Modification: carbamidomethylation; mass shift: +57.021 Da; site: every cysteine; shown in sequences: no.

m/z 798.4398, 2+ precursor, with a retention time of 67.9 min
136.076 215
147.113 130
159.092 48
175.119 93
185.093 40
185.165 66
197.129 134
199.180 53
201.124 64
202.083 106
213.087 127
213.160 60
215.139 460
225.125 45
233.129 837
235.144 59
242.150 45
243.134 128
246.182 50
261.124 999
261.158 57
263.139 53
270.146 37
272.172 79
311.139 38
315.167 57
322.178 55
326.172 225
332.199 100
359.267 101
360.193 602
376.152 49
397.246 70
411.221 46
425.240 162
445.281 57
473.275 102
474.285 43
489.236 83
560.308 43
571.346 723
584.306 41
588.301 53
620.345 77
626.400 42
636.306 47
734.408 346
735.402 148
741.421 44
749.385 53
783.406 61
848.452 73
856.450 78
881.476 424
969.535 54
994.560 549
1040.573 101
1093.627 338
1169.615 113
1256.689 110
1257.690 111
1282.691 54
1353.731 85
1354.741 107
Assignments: 147.113 y1; 246.182 y2; 359.267 y3; 474.285 y4; 571.346 y5; 734.408 y6; 881.476 y7; 994.560 y8; 1093.627 y9; 1256.689 y10; 1353.731 y11; 243.134 b2; 620.345 y10-NH3 2+; 225.125 b2-H2O; 322.178 b3-H2O; 584.306 b5-H2O; 215.139 a2; 185.093 internal PD-CO; 185.165 internal VI-CO; 213.087 internal PD; 213.160 internal VI; 233.129 internal PY-CO; 235.144 internal YV-CO; 261.124 internal PY; 261.158 internal IF; 263.139 internal YV; 311.139 internal FY; 326.172 internal PDL; 360.193 internal PYV; 376.152 internal YPD; 425.240 internal PDLV; 473.275 internal IPYV; 489.236 internal YPDL; 783.406 internal PYVIFY; 136.076 Y immonium; 1257.690 y10 isotope; 1354.741 y11 isotope
Best candidate: EIPYVIFYPDLVK - 99%
PTMs: none; Calculated monoisotopic mass: 1594.8647 Da; Cleavages seen: 11 of 12; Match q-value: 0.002

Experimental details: Metaproteomic survey of the coral holobiont in nine reef-building coral species sampled as apparently healthy colonies or colonies with Stony Coral Tissue Loss Disease (SCTLD), to find molecular traits of disease progression shared across species. The runs here cover six species. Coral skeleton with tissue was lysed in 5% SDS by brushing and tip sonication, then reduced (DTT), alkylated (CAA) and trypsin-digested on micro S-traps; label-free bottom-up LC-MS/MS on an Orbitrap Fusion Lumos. Sample details: organism: Pseudodiploria clivosa; material: coral nubbin (tissue with skeleton). The peptides result from digestion with trypsin. The mass spectrometer used for acquisition was Orbitrap Fusion Lumos.